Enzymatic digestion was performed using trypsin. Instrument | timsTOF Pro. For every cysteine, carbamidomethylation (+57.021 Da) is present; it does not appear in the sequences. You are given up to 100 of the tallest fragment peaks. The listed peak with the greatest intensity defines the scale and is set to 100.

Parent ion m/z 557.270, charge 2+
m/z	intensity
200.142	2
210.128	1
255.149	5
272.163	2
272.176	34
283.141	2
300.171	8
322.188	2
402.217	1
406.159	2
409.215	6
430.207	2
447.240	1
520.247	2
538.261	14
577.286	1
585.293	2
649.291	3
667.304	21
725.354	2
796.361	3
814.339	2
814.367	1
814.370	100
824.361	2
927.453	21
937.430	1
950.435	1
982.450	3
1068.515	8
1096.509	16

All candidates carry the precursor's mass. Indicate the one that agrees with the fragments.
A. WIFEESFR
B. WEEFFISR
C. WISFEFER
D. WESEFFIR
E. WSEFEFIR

Answer: A (WIFEESFR). Tally of matched b and y ions: 8 for A, 1 for B, 3 for C, 1 for D and 1 for E.

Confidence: 99%
Annotation:
| m/z | ion |
|---|---|
| 814.370 | y6 |
| 272.176 | a2 |
| 927.453 | y7 |
| 667.304 | y5 |
| 538.261 | y4 |
| 300.171 | b2 |
| 409.215 | y3 |
| 649.291 | y5-18 |
| 796.361 | y6-18 |
| 406.159 | internal FEE |
| 520.247 | y4-18 |
| 322.188 | y2 |
| 447.240 | b3 |